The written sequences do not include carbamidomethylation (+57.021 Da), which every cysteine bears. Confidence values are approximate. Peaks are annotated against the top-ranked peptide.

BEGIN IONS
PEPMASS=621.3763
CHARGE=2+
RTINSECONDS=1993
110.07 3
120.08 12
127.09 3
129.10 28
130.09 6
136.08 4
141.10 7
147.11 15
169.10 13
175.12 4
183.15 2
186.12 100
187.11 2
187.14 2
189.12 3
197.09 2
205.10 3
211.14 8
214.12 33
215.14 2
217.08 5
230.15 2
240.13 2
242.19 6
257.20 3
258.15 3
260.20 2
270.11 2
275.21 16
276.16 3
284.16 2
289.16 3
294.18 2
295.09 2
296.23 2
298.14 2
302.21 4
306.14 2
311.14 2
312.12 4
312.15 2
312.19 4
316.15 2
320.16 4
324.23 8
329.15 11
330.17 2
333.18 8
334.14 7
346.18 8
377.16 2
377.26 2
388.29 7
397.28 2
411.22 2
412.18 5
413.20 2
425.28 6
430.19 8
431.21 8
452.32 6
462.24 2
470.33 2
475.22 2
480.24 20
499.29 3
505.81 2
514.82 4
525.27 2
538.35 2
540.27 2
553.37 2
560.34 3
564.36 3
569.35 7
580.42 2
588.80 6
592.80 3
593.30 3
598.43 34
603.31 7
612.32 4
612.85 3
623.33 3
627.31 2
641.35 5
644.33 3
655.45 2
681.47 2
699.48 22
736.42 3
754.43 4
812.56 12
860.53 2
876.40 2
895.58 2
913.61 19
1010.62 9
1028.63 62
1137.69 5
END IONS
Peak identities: {"186.12": "a2", "1028.63": "y9", "598.43": "y5", "214.12": "b2", "129.10": "y1-H2O", "699.48": "y6", "913.61": "y8", "275.21": "y2", "147.11": "y1", "812.56": "y7", "329.15": "b3", "1010.62": "y9-H2O", "324.23": "int. PLI", "211.14": "int. PL", "431.21": "int. DTLT", "430.19": "b4", "388.29": "y3", "242.19": "int. IK", "452.32": "int. PLIK", "130.09": "y1-NH3", "425.28": "int. LTPL", "217.08": "int. DT", "412.18": "b4-H2O", "514.82": "y9^2", "312.12": "b3-NH3", "257.20": "y2-H2O", "564.36": "y10^2", "644.33": "b6", "312.15": "int. DTL-H2O", "183.15": "int. PL-CO", "525.27": "b5-H2O", "330.17": "int. DTL", "505.81": "y9-H2O^2", "215.14": "int. TL", "197.09": "b2-NH3", "316.15": "int. VDT", "681.47": "y6-H2O", "298.14": "int. VDT-H2O", "311.14": "b3-H2O", "187.14": "int. TL-CO"}
Hits:
  NVDTLTPLIKK, probability 0.99
Modifications: none
Share of listed intensity explained: 68%
Neutral mass: 1240.738 Da
Order not shown by the fragments: P7-L8

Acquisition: Conditions of this sample: run type: standard. Tandem mass spectra were obtained by HCD. Material: synthetic peptides.